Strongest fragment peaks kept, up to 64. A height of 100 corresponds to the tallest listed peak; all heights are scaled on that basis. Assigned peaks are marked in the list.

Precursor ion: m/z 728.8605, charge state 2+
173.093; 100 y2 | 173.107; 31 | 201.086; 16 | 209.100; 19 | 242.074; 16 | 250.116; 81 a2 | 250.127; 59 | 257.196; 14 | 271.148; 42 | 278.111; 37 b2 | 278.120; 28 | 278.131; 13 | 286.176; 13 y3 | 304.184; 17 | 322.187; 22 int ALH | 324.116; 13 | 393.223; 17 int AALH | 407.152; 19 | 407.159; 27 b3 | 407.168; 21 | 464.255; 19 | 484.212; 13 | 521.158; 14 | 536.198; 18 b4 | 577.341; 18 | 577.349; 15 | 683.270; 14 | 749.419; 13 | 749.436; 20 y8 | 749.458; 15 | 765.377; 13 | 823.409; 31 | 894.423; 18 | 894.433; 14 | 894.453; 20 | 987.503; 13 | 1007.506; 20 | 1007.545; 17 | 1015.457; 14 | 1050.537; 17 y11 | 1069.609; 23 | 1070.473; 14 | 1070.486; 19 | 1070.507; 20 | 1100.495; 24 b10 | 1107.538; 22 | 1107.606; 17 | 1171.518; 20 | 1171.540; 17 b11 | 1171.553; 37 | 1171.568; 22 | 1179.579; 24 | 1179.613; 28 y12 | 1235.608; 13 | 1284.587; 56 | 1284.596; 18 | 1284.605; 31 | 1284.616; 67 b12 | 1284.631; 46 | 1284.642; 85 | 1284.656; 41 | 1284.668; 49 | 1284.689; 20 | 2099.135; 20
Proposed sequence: NYEETAAALHALPG
Estimated probability: 99%
Other contenders: none
Modified residues: none
Theoretical neutral mass: 1455.6994 Da
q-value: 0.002
Protein: Transforming growth factor beta activator LRRC33 (NRROS, Q86YC3)
Protein positions: 120-133
Observed mass: 1455.706 Da

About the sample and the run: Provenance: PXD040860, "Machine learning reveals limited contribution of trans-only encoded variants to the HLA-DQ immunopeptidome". The biological material was derived from Homo sapiens. The sample: run type: fraction series; strain: IHW09090; material: HLA-homozygous B lymphoblastoid cells; medium: RPMI with 15% fetal bovine serum and sodium pyruvate; extract: HLA-DQ-bound peptides (SPVL3 antibody affinity eluate); fraction: RP-HPLC fraction 21. Keep in mind that nobody digested this sample with a protease before measuring it. Acquisition instrument: TripleTOF 5600.